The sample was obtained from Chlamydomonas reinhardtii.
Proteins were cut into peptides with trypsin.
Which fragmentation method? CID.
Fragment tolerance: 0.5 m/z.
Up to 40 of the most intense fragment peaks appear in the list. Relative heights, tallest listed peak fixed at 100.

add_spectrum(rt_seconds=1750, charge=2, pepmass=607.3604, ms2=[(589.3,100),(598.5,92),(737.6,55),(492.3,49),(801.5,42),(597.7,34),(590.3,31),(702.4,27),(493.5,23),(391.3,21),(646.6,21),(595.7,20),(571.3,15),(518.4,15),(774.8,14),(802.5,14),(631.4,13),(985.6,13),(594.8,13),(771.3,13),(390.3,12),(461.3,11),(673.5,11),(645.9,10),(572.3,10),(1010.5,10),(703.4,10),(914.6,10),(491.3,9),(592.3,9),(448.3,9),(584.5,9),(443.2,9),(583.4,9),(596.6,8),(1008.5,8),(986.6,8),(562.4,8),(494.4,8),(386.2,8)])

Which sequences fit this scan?
EVAIVALGEGKK
Confidence: 0.99
Also possible: none close

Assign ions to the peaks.
y4 461.3, y5 518.4, b6 583.4, prec-18^2 598.5, y6 631.4, y7 702.4, y7+i 703.4, y8 801.5, y8+i 802.5, y9 914.6, y10 985.6, y10+i 986.6

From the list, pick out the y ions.
y4, y5, y6, y7, y8, y9 and y10.

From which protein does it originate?
6-phosphogluconolactonase (CHLRE_01g034400v5, A0A2K3E6Y0), residues 303 to 314.

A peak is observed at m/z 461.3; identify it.
The ion observed at m/z 461.3 is y4. It represents the last 4 residues (EGKK), charge 1+.

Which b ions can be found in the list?
b6.